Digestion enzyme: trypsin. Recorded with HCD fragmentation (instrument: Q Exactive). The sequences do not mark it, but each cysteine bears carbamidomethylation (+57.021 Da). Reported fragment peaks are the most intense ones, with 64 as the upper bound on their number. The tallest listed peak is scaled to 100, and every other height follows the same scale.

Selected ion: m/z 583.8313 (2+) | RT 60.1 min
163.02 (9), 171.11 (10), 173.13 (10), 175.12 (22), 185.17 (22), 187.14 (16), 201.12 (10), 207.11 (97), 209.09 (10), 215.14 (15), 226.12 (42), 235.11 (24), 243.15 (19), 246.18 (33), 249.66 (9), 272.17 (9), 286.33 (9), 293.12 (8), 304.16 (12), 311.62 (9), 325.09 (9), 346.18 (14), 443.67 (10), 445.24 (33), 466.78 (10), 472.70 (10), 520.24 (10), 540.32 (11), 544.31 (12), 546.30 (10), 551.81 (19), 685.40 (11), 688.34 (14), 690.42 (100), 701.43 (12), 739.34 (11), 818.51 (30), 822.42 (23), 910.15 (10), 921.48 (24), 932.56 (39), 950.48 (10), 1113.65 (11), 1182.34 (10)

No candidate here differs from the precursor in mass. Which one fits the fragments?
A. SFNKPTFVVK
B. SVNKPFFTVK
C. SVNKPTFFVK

SFNKPTFVVK, choice A. Matched b and y ions per candidate: 9 for A, 3 for B and 3 for C.

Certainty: 99%
Peak annotations: 207.11 -> a2 | 235.11 -> b2 | 243.15 -> internal NK | 246.18 -> y2 | 346.18 -> internal PTF | 445.24 -> internal PTFV | 466.78 -> y8++ | 540.32 -> y9++ | 544.31 -> internal PTFVV | 690.42 -> y6 | 818.51 -> y7 | 822.42 -> b7 | 921.48 -> b8 | 932.56 -> y8